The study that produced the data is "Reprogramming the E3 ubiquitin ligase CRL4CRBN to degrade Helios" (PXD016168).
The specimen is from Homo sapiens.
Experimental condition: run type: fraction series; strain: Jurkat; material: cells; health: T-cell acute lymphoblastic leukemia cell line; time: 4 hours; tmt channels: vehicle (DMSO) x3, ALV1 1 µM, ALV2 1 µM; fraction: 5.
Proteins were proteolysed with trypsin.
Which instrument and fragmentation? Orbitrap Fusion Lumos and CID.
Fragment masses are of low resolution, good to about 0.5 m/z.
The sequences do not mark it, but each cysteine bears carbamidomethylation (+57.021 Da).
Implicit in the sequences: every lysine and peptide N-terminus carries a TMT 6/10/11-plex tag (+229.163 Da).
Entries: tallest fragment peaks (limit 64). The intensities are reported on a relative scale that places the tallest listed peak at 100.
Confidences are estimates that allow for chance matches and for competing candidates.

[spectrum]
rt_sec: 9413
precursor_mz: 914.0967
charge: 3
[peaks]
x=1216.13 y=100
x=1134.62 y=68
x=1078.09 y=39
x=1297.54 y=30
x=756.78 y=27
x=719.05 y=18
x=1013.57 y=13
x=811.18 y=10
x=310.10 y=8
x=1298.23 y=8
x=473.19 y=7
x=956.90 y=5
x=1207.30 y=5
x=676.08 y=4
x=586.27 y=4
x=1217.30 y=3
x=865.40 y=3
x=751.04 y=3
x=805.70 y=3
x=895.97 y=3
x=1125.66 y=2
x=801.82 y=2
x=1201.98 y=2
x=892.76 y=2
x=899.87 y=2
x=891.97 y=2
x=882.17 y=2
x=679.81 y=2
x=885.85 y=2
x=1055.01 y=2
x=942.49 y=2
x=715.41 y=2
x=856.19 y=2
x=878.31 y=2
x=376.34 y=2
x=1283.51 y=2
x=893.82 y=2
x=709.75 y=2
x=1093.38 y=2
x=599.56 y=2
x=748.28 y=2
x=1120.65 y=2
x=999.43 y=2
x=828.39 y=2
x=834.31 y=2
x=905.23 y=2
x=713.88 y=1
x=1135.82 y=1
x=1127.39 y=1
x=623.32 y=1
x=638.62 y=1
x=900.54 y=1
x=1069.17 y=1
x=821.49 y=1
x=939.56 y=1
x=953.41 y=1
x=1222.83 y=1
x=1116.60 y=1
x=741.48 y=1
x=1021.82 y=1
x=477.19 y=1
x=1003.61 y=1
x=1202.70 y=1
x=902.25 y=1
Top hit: DHVSLGDYEIHDGMNLELYYQ [high]
Calculated mass: 2739.2689 Da
Matched intensity: 80%
Backbone bonds with an ion: 8 of 20
Neutral mass: 2739.268 Da
Order taken from the database: D1-I10, H11-M14
Peak labels: 1216.13 is b19^2, 1134.62 is b18^2, 1078.09 is b17^2, 1297.54 is b20^2, 756.78 is b18^3, 719.05 is b17^3, 1013.57 is b16^2, 811.18 is b19^3 or y6-NH3, 310.10 is y2, 473.19 is y3, 956.90 is b15^2, 1207.30 is b19-H2O^2, 676.08 is b16^3, 586.27 is y4, 1125.66 is b18-H2O^2, 899.87 is b14^2, 679.81 is b10^2